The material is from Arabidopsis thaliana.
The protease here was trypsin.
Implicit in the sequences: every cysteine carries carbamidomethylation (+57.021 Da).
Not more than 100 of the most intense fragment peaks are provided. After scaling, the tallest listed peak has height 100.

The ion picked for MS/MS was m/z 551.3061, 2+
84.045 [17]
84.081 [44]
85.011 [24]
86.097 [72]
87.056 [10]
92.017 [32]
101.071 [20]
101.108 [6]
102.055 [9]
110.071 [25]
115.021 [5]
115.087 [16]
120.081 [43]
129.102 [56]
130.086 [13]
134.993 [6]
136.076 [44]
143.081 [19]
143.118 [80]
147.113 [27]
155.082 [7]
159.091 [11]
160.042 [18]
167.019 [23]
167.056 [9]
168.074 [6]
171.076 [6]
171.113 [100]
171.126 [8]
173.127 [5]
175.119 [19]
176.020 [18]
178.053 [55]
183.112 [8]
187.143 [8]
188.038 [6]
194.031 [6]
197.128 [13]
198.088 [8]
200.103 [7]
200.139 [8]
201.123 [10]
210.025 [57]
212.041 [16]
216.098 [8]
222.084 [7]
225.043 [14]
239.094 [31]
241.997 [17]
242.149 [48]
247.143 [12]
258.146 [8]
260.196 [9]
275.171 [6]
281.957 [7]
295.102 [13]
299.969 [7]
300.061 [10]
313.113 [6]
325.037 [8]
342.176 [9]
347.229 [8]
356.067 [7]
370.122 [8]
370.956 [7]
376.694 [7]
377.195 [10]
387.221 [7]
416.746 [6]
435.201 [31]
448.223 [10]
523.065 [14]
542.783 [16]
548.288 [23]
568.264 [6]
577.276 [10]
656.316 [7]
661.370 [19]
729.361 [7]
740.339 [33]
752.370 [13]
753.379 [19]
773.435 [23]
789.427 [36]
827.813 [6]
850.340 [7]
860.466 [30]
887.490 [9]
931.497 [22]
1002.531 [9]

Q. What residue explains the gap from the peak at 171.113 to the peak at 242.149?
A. Subtraction gives 71.036, which matches the residue mass of alanine (A) (71.037).

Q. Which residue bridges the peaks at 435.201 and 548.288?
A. The peaks are 113.087 apart, matching leucine or isoleucine (L/I) with residue mass 113.084.

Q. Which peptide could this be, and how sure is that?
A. VAAAGAIICQK
Estimated confidence: high

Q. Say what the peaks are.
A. 84.045 is imm(Q-NH3) | 84.081 is imm(K-NH3) | 86.097 is imm(L/I) | 101.071 is imm(Q) | 101.108 is imm(K) | 129.102 is y1-H2O | 130.086 is y1-NH3 | 143.118 is a2 | 147.113 is y1 | 171.113 is b2 | 200.103 is internal-AAG | 242.149 is b3 | 258.146 is y2-NH3 | 275.171 is y2 | 435.201 is y3 | 548.288 is y4 | 661.370 is y5 | 789.427 is y7 | 860.466 is y8 | 931.497 is y9 | 1002.531 is y10

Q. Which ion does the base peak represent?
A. You are looking at b2 at m/z 171.113, which corresponds to the first 2 residues (VA), charge 1+.